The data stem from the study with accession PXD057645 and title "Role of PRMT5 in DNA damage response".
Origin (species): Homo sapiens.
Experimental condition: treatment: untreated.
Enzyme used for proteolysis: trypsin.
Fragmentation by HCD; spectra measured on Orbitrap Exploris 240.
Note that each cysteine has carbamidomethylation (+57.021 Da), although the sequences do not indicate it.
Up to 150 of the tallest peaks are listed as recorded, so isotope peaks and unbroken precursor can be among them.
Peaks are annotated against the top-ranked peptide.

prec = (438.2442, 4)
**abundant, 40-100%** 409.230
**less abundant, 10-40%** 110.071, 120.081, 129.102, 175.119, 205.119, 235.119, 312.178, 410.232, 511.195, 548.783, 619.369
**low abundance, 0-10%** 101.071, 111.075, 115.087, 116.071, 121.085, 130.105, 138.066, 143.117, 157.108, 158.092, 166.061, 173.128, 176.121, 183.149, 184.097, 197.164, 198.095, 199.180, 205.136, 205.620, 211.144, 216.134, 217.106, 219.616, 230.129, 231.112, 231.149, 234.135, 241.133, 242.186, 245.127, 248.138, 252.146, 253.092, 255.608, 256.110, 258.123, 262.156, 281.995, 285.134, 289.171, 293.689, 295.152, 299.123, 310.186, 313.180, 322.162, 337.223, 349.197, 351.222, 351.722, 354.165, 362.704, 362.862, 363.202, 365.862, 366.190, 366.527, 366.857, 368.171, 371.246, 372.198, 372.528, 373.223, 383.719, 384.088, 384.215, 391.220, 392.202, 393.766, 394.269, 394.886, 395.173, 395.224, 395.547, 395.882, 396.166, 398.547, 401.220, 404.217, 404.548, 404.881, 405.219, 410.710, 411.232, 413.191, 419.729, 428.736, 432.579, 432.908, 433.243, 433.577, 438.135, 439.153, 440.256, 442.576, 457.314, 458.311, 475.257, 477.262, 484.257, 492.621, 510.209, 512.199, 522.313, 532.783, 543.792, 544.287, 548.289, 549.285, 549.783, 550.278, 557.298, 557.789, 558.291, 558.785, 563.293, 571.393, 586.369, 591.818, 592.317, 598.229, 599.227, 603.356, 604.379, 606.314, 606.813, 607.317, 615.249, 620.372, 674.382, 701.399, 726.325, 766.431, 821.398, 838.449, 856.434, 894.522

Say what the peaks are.
101.071	a1
110.071	imm(H)
111.075	imm(H) iso1
120.081	imm(F)
121.085	imm(F) iso1
157.108	y1-H2O
158.092	y1-NH3
175.119	y1
176.121	y1 iso1
183.149	PL-CO internal
198.095	b3-H2O²⁺
205.119	y3²⁺
205.620	y3²⁺ iso1
211.144	PL internal
216.134	SK internal
235.119	PH internal
242.186	KI internal
245.127	FP internal
248.138	a2
253.092	HD internal
255.608	b4-H2O²⁺
256.110	b4-H2O²⁺ iso1
258.123	b2-H2O
285.134	FH internal
295.152	y2-NH3
299.123	b5-H2O²⁺
310.186	y5²⁺
312.178	y2
313.180	y2 iso1
373.223	KFP internal
383.719	y6²⁺
391.220	y3-H2O
392.202	y3-NH3
396.166	b3-NH3
409.230	y3
410.232	y3 iso1
411.232	y3 iso2
413.191	b3
457.314	SKIK internal
484.257	b8-NH3²⁺
510.209	b4-H2O
511.195	b4-NH3
512.199	b4-NH3 iso1
522.313	y4
557.298	b9-H2O²⁺
557.789	b9-NH3²⁺
558.291	b9-NH3²⁺ iso1
598.229	b5-NH3
599.227	b5-NH3 iso1
603.356	y10-NH3²⁺
606.314	b10-NH3²⁺
606.813	b10-NH3²⁺ iso1
607.317	b10-NH3²⁺ iso2
615.249	b5
619.369	y5
620.372	y5 iso1
726.325	b6-NH3
766.431	y6
856.434	b7
894.522	y7

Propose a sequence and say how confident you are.
QFHDSKIKFPLPHR
ID confidence: very strong, 99%

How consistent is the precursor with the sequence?
Theoretical m/z = 438.2441, thus error = +0.1 ppm.

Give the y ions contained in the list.
y1, y2, y3, y4, y5, y6 and y7.